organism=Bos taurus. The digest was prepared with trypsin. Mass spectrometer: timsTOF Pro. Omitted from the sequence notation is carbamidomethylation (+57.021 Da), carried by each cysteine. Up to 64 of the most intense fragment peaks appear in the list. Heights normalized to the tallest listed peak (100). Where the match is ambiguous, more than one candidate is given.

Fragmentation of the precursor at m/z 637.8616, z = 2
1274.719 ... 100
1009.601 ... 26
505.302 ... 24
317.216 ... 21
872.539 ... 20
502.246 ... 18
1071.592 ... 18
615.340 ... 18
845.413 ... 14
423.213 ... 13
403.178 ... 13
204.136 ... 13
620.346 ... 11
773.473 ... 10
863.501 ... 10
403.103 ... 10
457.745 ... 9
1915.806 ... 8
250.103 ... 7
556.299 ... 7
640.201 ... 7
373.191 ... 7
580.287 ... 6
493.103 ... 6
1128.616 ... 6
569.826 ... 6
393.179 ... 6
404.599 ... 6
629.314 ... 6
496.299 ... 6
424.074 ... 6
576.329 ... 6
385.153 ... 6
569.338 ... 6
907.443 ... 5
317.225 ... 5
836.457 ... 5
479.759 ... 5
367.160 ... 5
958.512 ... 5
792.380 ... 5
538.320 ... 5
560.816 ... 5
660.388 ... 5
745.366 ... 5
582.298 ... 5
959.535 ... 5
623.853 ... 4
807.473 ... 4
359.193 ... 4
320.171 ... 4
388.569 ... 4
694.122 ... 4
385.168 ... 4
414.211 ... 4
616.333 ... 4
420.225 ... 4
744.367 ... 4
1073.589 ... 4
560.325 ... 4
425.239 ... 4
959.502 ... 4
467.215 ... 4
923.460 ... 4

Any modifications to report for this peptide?
None.

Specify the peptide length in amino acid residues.
Length: 11 residues.

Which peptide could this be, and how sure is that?
1. HQHVIETLIGK: 0.99

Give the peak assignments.
mz,ion
204.14,y2
317.22,y3
385.17,b3-H2O
403.18,b3
414.21,b7-H2O 2+
423.21,b7 2+
479.76,b8 2+
496.30,y9-H2O 2+
502.25,b4
505.30,y9 2+
556.30,b10-NH3 2+
560.33,y10-H2O 2+
560.82,y10-NH3 2+
569.34,y10 2+
615.34,b5
660.39,y6
744.37,b6
773.47,y7
845.41,b7
872.54,y8
958.51,b8
1009.60,y9
1071.59,b9
1128.62,b10
1274.72,parent